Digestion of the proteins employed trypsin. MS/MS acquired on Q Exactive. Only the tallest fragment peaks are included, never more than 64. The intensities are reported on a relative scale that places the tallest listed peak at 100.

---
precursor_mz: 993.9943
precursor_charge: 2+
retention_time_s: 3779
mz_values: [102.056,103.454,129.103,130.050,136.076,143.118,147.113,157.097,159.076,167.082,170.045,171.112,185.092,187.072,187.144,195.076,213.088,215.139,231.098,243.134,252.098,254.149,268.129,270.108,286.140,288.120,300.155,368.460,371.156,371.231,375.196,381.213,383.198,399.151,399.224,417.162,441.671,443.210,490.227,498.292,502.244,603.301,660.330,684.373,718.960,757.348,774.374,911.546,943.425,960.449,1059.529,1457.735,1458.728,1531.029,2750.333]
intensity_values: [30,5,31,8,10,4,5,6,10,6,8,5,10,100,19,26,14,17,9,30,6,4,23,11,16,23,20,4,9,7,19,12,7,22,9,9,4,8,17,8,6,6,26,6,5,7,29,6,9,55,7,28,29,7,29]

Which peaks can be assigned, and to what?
{"y1": 147.113, "y3": 375.196, "y4": 490.227, "y5": 603.301, "y6": 660.330, "y7": 774.374, "y8": 960.449, "y9": 1059.529, "y13": 1457.735, "b2": 231.098, "b3": 288.120, "b4": 417.162, "y1-H2O": 129.103, "y7-NH3": 757.348, "y8-NH3": 943.425, "b2-H2O": 213.088, "b3-H2O": 270.108, "b4-H2O": 399.151, "a1": 102.056, "int PST-H2O": 268.129, "int PST": 286.140, "int GEL": 300.155, "int LPST": 399.224, "int PSTLV": 498.292, "int PSTLVW": 684.373, "y13 13C": 1458.728}

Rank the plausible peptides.
ETGELPSTLVWNGLDNNK [confident, 99%]